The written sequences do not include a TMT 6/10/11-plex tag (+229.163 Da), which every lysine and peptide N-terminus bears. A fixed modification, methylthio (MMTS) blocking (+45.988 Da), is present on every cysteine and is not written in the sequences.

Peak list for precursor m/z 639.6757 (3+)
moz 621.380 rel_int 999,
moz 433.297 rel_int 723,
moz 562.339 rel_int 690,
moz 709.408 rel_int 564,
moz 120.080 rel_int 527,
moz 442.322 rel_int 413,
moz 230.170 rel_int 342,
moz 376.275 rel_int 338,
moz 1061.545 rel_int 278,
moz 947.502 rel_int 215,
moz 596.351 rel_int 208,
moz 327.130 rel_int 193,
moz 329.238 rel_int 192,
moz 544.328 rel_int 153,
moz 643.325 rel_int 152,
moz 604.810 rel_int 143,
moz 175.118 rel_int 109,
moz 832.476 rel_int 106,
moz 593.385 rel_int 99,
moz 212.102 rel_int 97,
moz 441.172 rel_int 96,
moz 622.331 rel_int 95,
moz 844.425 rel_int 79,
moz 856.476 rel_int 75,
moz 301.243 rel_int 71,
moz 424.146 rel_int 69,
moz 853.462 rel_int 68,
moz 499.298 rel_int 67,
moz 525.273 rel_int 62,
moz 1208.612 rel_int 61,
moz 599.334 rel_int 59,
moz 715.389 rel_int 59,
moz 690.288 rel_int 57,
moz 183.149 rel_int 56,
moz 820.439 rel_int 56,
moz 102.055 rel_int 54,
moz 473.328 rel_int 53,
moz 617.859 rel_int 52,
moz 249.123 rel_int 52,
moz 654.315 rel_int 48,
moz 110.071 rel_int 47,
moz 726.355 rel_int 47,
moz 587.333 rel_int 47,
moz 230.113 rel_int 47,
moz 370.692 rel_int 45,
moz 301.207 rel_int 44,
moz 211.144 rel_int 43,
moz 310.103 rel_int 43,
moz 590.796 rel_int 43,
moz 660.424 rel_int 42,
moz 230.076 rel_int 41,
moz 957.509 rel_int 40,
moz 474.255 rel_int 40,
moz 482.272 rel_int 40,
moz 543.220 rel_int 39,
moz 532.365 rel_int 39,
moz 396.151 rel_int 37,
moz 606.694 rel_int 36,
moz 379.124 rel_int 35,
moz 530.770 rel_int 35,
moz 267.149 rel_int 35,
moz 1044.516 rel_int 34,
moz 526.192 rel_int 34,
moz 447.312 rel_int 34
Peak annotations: no assignments
Best match: unassigned
Neutral mass: 1916.005 Da

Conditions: Taxonomy: Mus musculus. Experimental condition: strain: C57BL/6J; material: quadriceps muscle; extract: TiO2 phosphopeptide enrichment (acetyl-lysine flow-through); sex: female; mixed groups: young, aged, aged + Corylin, pooled reference. Digestion protease: trypsin. The instrument used was Orbitrap Fusion Lumos.